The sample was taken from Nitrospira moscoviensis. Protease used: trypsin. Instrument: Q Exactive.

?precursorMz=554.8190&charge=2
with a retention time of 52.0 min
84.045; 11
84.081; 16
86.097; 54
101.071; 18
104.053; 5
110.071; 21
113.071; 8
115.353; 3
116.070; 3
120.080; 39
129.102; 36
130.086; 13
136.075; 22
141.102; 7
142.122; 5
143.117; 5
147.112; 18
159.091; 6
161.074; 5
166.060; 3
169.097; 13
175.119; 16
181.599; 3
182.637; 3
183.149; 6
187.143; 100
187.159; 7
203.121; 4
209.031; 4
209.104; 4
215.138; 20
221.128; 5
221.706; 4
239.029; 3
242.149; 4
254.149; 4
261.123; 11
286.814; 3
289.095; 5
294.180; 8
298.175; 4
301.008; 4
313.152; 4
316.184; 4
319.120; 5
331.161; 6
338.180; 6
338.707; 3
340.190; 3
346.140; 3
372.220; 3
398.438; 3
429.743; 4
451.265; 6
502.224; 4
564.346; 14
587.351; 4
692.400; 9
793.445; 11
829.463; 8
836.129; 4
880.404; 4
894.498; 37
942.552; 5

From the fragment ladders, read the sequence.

The precursor at m/z 554.8190 with charge 2+ has a neutral mass of 1107.623 Da.

Reading the y ions from the C-terminus, with water plus a proton (19.018) as the start:
y1 175.119: +156.101 = R
y2 338.180: +163.061 = Y
y3 451.265: +113.085 = L/I
y4 564.346: +113.081 = L/I
y5 692.400: +128.054 = Q
y6 793.445: +101.045 = T
y7 894.498: +101.053 = T
Delta (MH+ - last y): 214.13 = a gap (could be L/I + T, in either order)

b fragments, read from the N-terminus, starting with one proton (1.007):
b2 215.138: +214.131 = a gap (could be L/I + T, in either order)
b3 316.184: +101.046 = T

Combined: [214.131]TTQLLYR. These steps give only the mass of each gap. Mass does not tell L from I, so L stands for either.

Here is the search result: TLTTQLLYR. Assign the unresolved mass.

214.131 Da is TL, whose residues add up to 214.132.
Calculated mass 1107.629 Da; observed 1107.623 Da.

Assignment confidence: 0.99
Matched peaks: y1 175.119 | y2 338.180 | y3 451.265 | y4 564.346 | y5 692.400 | y6 793.445 | y7 894.498 | b2 215.138 | b3 316.184 | b3-H2O 298.175 | a2 187.143 | internal QL 242.149 | internal TTQ 331.161 | Q-NH3 immonium 84.045 | L/I immonium 86.097 | Q immonium 101.071 | Y immonium 136.075